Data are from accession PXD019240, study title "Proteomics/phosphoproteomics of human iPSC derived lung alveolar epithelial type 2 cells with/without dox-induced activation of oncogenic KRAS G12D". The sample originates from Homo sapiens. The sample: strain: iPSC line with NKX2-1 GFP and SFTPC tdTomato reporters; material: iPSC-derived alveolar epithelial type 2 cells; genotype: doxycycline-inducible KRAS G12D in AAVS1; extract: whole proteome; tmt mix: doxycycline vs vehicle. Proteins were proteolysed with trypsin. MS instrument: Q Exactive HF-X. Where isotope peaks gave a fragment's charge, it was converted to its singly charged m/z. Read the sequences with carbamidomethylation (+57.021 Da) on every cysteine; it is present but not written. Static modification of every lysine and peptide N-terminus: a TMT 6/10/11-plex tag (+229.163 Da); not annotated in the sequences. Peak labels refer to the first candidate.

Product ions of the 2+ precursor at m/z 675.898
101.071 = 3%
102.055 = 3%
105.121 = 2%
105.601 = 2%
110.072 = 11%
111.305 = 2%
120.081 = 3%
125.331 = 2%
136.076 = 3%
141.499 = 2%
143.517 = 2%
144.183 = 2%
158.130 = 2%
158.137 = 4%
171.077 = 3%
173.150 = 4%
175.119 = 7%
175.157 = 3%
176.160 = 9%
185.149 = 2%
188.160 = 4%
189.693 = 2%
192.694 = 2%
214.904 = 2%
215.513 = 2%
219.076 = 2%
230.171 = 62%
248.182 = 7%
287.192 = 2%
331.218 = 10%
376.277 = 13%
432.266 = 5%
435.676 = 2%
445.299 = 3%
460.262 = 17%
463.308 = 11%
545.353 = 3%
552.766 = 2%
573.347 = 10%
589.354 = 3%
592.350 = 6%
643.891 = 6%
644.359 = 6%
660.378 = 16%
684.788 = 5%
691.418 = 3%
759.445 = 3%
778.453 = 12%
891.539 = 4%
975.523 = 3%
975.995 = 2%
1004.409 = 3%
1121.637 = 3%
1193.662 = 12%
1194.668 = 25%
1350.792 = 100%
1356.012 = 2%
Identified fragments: 376.28 -> y1+ +K; 463.31 -> y2+ +S; 592.35 -> y3+ +E; 691.42 -> y4+ +V; 778.45 -> y5+ +S; 891.54 -> y6+ +I; 331.22 -> b1+ +T; 460.26 -> b2+ +E; 573.35 -> b3+ +I; 660.38 -> b4+ +S; 759.45 -> b5+ +V; 975.52 -> b7+ +ES; 445.30 -> y2-H2O+; 432.27 -> a2+; 545.35 -> a3+; 1350.79 -> p+; 102.06 -> imm. E; 230.17 -> whole tag
Call: TEISVESK, very strong, 99%
PTMs: only the fixed ones
Elemental formula: C53[13C]8H105N11[15N]2O20
Calculated monoisotopic mass: 1349.7808 Da
Bond coverage: 7 of 7